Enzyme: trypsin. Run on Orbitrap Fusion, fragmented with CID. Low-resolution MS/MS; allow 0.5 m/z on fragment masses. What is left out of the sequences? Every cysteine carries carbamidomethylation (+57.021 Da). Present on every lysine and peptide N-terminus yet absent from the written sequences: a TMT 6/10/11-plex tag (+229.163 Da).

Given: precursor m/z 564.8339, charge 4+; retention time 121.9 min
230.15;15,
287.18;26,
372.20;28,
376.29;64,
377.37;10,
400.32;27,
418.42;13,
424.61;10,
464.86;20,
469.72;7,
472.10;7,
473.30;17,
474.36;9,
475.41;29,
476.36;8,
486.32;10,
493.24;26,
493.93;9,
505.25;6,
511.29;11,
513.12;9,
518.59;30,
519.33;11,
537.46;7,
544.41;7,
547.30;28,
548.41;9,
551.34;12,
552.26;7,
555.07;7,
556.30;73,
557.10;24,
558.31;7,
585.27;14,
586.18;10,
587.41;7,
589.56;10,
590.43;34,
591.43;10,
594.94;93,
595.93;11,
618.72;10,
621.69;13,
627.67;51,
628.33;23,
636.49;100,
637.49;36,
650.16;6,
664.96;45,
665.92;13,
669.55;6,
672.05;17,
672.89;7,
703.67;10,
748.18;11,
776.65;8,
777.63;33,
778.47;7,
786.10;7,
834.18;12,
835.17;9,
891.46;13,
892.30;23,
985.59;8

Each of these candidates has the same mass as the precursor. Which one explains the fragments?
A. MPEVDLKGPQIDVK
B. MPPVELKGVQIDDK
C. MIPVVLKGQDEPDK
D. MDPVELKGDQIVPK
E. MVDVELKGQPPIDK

The answer is A, MPEVDLKGPQIDVK. Match counts for b and y ions: 18 for A, 5 for B, 5 for C, 14 for D and 4 for E.

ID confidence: confident
Identified fragments:
y1+ 376.29
y1+ M+1 377.37
y6++ 464.86
y2+ 475.41
y2+ M+1 476.36
y9+++ 486.32
y7++ 493.24
y3+ 590.43
y3+ M+1 591.43
b7-H2O++ 627.67
b7++ 636.49
b8++ 664.96
y8++ 672.05
y4+ 703.67
b10++ 777.63
y10++ 786.10
b11++ 834.18
y7+ 985.59